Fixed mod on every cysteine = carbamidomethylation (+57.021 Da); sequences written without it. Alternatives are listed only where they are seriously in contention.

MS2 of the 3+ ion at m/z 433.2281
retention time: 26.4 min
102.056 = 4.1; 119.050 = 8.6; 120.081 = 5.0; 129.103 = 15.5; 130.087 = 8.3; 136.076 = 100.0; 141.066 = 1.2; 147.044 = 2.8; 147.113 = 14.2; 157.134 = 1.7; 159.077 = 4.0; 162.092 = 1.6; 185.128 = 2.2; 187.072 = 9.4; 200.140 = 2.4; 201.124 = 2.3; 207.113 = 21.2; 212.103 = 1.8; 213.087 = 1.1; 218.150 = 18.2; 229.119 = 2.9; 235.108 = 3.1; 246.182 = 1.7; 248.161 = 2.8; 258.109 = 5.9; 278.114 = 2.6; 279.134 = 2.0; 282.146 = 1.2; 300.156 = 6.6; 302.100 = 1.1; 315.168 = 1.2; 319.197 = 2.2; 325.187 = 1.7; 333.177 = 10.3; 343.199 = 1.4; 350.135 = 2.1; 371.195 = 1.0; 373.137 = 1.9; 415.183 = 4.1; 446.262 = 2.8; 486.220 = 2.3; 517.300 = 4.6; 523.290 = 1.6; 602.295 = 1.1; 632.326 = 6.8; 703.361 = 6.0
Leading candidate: KTGLSSEEFATK
Confidence: 85%
Alternatives: none
Modifications: none
Calculated monoisotopic mass: 1296.6561 Da
Precursor error: +4.9 ppm
Intensity explained: 19%
Cleavages seen: 4 of 11
Neutral mass: 1296.662 Da
Order taken from the database: K1-E7, E8-F9
Fragment matches: 102.056: Imm-E, 120.081: Imm-F, 129.103: y1-18, 130.087: y1-17, 147.113: y1, 248.161: y2, 319.197: y3, 703.361: b7
Another precursor seems to contribute: YADALDAK/2 at m/z 433.72, with 218.150: y2, 235.108: b2, 333.177: y3, 350.135: b3, 446.262: y4, 517.300: y5, 632.326: y6

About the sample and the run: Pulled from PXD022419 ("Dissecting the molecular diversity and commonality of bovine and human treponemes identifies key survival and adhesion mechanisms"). Recorded for this sample: material: cell pellet. Peptides were generated by digestion with trypsin. Spectrometer: Q Exactive.